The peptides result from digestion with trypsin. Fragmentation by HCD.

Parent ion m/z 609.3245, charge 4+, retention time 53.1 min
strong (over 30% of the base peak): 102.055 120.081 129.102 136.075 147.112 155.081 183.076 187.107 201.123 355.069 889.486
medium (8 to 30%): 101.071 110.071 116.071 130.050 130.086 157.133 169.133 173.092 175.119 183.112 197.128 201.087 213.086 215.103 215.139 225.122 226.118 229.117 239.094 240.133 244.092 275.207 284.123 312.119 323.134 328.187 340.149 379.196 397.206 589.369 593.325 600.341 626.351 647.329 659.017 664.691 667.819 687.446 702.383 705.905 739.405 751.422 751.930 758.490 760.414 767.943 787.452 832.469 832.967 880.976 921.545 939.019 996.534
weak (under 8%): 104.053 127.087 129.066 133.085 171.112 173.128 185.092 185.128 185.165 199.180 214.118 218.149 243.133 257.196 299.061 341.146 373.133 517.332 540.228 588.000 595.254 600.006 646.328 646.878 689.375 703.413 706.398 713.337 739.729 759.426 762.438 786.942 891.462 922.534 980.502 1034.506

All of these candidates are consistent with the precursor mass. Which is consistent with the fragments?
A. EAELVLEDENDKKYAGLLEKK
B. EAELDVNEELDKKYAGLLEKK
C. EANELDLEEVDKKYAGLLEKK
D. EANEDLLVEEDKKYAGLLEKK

Answer: B (EAELDVNEELDKKYAGLLEKK).

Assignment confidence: almost certain
Marked peaks: 102.055: a1 | 129.102: y1-H2O | 130.086: y1-NH3 | 136.075: immonium Y | 147.112: y1 | 173.092: a2 | 183.076: b2-H2O | 201.087: b2 | 257.196: y2-H2O | 275.207: y2 | 312.119: b3-H2O | 328.187: LDV internal | 373.133: NEE internal | 517.332: y4 | 540.228: b5-H2O | 589.369: y10 2+ | 593.325: y15 3+ | 626.351: y16 3+ | 646.878: y11 2+ | 664.691: y17 3+ | 687.446: y6 | 702.383: y18 3+ | 703.413: y12 2+ | 759.426: y13-NH3 2+ | 767.943: y13 2+ | 832.469: y14 2+ | 832.967: y14 2+ M+1 | 880.976: y15-NH3 2+ | 889.486: y15 2+ | 921.545: y8 | 939.019: y16 2+ | 996.534: y17 2+